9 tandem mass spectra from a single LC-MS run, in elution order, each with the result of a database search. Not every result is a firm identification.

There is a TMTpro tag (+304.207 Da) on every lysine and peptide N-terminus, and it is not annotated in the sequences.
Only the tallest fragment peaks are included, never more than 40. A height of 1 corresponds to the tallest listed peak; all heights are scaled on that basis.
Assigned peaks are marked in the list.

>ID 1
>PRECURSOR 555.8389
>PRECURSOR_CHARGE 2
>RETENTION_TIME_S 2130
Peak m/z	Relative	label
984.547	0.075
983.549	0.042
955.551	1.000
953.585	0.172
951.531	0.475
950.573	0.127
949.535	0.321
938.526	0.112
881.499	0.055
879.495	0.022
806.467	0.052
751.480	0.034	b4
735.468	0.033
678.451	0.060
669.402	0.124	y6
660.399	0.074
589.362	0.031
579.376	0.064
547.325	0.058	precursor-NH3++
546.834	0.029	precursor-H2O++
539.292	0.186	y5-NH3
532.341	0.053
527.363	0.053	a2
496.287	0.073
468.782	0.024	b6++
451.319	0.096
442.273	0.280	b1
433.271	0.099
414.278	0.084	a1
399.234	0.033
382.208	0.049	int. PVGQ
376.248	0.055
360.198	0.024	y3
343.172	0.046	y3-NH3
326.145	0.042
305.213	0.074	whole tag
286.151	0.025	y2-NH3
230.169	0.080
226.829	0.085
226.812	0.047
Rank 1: HLPVGQR - favoured, 80%; something else - outside chance, 20%

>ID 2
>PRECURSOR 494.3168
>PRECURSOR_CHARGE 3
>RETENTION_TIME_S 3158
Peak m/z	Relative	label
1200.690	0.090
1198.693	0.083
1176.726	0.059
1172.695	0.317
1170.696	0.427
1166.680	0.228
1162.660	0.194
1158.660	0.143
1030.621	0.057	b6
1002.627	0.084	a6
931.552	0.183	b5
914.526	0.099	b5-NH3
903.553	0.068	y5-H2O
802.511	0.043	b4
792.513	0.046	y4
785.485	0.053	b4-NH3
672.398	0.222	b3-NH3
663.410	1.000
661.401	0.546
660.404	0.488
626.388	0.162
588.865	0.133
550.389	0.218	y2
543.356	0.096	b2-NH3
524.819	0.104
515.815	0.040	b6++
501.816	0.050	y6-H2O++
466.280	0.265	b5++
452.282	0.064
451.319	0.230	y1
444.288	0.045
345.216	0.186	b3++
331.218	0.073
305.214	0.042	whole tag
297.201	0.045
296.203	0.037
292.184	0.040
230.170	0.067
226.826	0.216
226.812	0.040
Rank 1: RVEIEVK - probable, 95%

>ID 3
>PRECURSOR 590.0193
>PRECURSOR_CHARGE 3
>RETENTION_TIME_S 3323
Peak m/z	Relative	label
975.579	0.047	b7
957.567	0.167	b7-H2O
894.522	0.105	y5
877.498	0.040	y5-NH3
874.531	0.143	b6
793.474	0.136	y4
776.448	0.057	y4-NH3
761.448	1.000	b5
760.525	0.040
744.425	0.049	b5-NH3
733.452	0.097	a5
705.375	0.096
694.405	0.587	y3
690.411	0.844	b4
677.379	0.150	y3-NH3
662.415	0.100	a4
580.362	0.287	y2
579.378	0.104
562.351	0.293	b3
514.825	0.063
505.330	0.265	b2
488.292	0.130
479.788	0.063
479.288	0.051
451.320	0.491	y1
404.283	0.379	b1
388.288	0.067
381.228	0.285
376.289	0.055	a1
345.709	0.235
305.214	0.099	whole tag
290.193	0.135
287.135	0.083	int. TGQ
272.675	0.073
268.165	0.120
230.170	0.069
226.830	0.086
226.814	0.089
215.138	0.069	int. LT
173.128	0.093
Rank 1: VTGQALTVNEK - secure, 99%

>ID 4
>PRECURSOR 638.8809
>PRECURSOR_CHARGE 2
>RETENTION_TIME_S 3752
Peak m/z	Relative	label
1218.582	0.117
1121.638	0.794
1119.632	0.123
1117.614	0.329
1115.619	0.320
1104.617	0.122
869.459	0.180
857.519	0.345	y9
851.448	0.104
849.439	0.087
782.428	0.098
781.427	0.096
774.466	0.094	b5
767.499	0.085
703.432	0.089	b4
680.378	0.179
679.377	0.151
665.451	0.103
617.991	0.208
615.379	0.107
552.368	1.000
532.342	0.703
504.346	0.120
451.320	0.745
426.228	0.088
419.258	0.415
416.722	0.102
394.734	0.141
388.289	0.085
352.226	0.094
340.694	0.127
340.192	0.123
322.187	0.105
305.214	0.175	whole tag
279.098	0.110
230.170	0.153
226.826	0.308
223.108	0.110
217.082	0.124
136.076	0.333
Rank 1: DLGLAGASLR - probable, 90%

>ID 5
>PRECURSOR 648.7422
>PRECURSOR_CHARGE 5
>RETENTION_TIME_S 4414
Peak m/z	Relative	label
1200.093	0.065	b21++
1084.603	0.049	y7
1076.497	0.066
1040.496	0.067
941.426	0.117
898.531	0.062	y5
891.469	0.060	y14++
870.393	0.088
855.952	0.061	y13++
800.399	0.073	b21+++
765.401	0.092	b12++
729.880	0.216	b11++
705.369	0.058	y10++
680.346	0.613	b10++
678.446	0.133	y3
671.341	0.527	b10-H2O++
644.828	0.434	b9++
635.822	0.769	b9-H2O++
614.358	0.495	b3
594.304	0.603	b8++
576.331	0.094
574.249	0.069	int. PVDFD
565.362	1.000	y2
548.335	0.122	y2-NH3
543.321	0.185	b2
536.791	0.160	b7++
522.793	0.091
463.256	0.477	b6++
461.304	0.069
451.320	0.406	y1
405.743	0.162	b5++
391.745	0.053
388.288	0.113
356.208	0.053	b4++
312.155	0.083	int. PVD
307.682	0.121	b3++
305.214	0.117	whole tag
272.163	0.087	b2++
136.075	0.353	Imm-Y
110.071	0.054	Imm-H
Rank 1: THAPVDFDTAVASTITSHDAGYINK - secure, 99%

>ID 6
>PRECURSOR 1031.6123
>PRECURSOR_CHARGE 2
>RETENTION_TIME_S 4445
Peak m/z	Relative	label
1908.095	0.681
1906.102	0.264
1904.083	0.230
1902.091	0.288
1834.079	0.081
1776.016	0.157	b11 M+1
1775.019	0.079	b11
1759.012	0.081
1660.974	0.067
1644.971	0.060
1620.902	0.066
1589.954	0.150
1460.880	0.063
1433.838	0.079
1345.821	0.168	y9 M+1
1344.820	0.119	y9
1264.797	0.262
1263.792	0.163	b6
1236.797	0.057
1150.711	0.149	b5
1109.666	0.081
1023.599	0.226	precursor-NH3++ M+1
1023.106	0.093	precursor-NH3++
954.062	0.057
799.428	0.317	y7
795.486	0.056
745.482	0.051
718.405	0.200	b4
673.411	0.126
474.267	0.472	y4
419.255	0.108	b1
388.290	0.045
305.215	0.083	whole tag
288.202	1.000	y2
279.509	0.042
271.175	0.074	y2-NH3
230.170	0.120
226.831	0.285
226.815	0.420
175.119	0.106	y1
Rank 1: NALDKIPLDADLR - secure, 99%

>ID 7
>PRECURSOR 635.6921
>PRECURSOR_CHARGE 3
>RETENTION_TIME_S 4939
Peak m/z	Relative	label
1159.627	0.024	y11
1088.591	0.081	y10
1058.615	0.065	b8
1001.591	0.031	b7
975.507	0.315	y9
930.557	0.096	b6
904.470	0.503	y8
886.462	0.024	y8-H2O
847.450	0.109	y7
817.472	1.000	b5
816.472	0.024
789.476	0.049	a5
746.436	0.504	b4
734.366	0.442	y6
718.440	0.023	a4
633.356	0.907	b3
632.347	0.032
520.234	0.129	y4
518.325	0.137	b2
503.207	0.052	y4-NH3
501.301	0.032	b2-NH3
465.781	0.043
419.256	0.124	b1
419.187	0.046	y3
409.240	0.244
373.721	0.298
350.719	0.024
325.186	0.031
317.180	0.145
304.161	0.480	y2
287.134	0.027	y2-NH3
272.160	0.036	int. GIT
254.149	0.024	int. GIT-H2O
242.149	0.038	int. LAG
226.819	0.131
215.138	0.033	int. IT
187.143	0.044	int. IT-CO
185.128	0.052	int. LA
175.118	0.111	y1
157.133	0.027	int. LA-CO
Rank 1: NVDLALAGITITDER - secure, 99%

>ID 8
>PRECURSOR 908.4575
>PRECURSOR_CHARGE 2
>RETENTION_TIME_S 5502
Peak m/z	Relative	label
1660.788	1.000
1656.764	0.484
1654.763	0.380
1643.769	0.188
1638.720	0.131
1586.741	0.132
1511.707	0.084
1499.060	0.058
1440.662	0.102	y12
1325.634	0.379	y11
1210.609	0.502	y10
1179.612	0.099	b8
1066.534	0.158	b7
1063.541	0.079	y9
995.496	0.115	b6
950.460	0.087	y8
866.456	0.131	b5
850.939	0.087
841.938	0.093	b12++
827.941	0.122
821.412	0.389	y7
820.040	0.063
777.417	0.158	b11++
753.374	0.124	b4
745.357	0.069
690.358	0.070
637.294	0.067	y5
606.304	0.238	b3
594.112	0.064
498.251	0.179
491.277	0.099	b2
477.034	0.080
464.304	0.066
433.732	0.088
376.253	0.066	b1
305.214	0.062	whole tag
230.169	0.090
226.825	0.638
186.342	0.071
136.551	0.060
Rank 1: ADDFIEALFARED - secure, 99%

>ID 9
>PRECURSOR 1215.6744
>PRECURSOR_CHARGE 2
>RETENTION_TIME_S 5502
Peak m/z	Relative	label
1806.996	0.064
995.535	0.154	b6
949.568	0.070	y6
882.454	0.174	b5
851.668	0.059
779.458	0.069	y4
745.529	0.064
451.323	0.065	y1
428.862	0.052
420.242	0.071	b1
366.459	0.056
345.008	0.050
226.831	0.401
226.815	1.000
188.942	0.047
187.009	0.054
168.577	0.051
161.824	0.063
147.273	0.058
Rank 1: DVFSELPLEFAVEAQK - probable, 90%

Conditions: Peptides were produced with trypsin as the protease. The mass spectrometer was Orbitrap Fusion Lumos.